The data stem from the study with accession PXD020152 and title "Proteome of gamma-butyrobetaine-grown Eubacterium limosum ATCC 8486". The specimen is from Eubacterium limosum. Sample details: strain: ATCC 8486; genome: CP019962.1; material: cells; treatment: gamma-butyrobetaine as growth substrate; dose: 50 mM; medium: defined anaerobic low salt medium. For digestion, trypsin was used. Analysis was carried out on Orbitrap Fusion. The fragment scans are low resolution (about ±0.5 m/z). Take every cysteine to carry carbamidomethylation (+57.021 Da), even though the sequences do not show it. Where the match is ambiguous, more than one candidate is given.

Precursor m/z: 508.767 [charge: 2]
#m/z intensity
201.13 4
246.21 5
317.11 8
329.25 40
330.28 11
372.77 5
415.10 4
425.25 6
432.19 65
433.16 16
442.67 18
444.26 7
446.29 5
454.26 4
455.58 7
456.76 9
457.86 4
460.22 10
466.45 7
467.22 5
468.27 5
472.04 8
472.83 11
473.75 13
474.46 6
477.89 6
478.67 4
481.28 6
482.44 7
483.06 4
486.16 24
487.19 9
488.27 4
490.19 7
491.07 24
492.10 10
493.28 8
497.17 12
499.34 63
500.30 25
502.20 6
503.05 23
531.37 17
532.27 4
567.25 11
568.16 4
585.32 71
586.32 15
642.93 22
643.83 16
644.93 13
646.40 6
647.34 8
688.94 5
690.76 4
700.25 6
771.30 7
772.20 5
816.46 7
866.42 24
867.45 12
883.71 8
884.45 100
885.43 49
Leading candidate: TVGDIVN[Deamidated]ALN (confidence 0.99)
Modified residues: deamidation on N7
Chemical formula: C43H73N11O17
Monoisotopic mass: 1015.5186 Da
Share of listed intensity explained: 55%
Protein's organism: Eubacterium limosum
Precursor neutral mass: 1015.519 Da
Stretches of unproven order: T1-V2, G3-I5
Fragment assignments:
y2	246.21
y3	317.11
y4	432.19
y5	531.37
y8	816.46
b2	201.13
b5	486.16
b6	585.32
b7	700.25
b8	771.30
b9	884.45
y4-NH3	415.10
b5-H2O	468.27
b6-H2O	567.25
b9-H2O	866.42
precursor-H2O(2+)	499.34
y4 iso1	433.16
b5 iso1	487.19
y5 iso1	532.27
b6-H2O iso1	568.16
b6 iso1	586.32
b9 iso1	885.43